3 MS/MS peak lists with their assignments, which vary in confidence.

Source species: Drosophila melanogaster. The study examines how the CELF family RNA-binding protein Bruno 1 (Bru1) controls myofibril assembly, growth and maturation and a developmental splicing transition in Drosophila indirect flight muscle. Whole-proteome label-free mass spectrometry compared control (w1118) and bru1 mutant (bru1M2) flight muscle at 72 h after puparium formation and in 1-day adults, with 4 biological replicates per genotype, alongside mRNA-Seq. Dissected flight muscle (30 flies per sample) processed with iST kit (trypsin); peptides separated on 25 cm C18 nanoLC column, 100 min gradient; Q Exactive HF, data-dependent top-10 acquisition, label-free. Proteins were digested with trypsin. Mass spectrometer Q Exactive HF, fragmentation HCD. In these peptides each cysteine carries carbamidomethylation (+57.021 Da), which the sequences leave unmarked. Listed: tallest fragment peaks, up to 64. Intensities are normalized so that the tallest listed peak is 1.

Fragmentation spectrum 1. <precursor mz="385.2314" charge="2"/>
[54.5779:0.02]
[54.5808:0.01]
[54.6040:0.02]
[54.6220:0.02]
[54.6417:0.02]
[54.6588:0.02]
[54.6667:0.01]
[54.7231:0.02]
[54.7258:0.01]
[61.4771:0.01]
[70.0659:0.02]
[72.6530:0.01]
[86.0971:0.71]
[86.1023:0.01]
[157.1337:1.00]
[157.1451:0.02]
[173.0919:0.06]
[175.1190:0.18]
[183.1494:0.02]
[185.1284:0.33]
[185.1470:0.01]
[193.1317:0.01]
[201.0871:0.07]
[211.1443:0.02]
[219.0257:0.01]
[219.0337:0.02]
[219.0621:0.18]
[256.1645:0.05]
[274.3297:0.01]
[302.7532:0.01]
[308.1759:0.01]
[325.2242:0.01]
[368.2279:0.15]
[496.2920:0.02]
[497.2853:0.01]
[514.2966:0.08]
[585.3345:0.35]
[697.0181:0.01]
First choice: ALAEPLR
Assignment confidence: 70%
Alternatives: something unlisted [30%]
Peak assignments: 70.0659 [imm(P)], 86.0971 [imm(L/I)], 157.1337 [a2], 173.0919 [internal AE-CO], 175.1190 [y1], 183.1494 [internal PL-CO], 185.1284 [b2], 201.0871 [internal AE], 211.1443 [internal PL], 256.1645 [b3], 368.2279 [y3-NH3], 496.2920 [y4-H2O], 514.2966 [y4], 585.3345 [y5]

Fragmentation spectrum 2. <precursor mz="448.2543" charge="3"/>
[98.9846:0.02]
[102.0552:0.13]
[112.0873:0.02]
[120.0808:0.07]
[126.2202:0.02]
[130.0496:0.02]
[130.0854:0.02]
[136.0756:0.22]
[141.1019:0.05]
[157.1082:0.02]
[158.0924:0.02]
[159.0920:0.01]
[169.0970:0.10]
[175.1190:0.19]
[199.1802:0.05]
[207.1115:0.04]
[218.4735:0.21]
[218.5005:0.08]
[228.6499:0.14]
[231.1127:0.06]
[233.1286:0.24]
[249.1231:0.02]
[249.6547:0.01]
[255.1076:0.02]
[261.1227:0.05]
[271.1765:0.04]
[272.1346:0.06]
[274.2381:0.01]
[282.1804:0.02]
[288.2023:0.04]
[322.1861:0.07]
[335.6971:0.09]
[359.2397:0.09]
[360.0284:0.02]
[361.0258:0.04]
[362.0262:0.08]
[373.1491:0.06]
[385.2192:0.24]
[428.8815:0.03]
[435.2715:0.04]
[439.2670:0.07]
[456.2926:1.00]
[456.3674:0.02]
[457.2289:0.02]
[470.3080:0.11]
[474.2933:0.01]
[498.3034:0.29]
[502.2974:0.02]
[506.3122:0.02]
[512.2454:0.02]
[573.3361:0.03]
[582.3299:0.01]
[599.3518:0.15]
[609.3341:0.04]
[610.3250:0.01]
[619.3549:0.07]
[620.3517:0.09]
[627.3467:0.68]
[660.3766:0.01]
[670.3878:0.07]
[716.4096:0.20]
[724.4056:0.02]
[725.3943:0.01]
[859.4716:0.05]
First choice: RDLLEPYPALR
Assignment confidence: 99%
Mods: none; Protein's organism: Drosophila melanogaster
Peak assignments: 102.0552 [imm(E)], 112.0873 [imm(R-NH3)], 136.0756 [imm(Y)], 141.1019 [internal PA-CO], 157.1082 [y1-H2O], 158.0924 [y1-NH3], 169.0970 [internal PA], 175.1190 [y1], 228.6499 [y4^2+], 233.1286 [internal PY-CO], 249.6547 [b4^2+], 255.1076 [b2-NH3], 261.1227 [internal PY], 271.1765 [y2-NH3], 272.1346 [b2], 282.1804 [internal PAL], 288.2023 [y2], 359.2397 [y3], 385.2192 [b3], 439.2670 [y4-NH3], 456.2926 [y4], 470.3080 [a4], 498.3034 [b4], 599.3518 [a5], 609.3341 [b5-H2O], 610.3250 [b5-NH3], 619.3549 [y5], 627.3467 [b5], 716.4096 [y6], 724.4056 [b6]

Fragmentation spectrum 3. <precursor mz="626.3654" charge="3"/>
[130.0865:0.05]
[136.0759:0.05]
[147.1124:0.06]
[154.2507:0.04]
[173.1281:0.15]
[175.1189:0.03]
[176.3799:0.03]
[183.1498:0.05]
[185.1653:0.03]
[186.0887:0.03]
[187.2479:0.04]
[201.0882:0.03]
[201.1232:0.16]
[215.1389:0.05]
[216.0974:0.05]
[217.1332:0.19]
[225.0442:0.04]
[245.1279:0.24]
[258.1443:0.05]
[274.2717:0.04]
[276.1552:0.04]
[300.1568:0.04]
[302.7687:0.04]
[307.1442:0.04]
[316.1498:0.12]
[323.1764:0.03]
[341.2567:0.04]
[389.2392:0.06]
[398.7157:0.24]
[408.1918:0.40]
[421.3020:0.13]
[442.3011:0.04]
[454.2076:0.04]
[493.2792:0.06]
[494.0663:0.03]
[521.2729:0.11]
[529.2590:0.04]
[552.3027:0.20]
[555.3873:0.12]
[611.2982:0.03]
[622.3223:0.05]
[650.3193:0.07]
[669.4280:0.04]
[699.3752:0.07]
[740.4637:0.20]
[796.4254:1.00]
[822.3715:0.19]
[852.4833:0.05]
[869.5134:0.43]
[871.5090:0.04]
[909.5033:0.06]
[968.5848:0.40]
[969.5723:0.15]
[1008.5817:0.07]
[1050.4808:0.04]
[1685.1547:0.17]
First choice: KLVTLNAEVIPFYLEK
Assignment confidence: 99%
Mods: none; Protein's organism: Drosophila melanogaster
Peak assignments: 130.0865 [y1-NH3], 136.0759 [imm(Y)], 147.1124 [y1], 173.1281 [internal VT-CO], 186.0887 [internal NA], 201.0882 [internal AE], 201.1232 [internal VT], 215.1389 [internal TL], 217.1332 [internal PF-CO], 245.1279 [internal PF], 258.1443 [y2-H2O], 276.1552 [y2], 300.1568 [internal AEV], 341.2567 [b3], 389.2392 [y3], 398.7157 [y6^2+], 408.1918 [internal PFY], 442.3011 [b4], 521.2729 [internal IPFY], 552.3027 [y4], 555.3873 [b5], 650.3193 [internal PFYLE], 669.4280 [b6], 699.3752 [y5], 740.4637 [b7], 796.4254 [y6], 852.4833 [b8-NH3], 869.5134 [b8], 909.5033 [y7], 968.5848 [b9], 1008.5817 [y8]